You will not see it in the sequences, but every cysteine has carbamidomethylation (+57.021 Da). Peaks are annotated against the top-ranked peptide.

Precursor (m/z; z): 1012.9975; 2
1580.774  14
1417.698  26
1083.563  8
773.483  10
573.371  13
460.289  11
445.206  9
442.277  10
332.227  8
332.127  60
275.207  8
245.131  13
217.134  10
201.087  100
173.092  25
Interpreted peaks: b2 = 201.087 | b3 = 332.127 | y13 = 1417.698 | a2 = 173.092 | y14 = 1580.774 | int ML = 245.131 | y5 = 573.371 | y4 = 460.289 | y4-H2O = 442.277 | y7 = 773.483 | int ML-CO = 217.134 | b4 = 445.206 | y3 = 332.227 | y2 = 275.207
Shortlist:
- AEMLYDDDADLSIIQGKK (confidence 99%)
Elemental formula: C87H141N21O32S; Theoretical neutral mass: 2023.9772 Da; Precursor mass error: +1.6 ppm; Share of listed intensity explained: 97%; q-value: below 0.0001; Precursor neutral mass: 2023.980 Da; Order not fixed by the main ion series: A1-E2, D6-L11, S12-I13

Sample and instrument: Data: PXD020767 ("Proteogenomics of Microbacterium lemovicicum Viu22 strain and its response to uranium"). The sample comes from Microbacterium sp. LEw-1055. Digested with trypsin. Tandem mass spectra were obtained on Q Exactive HF.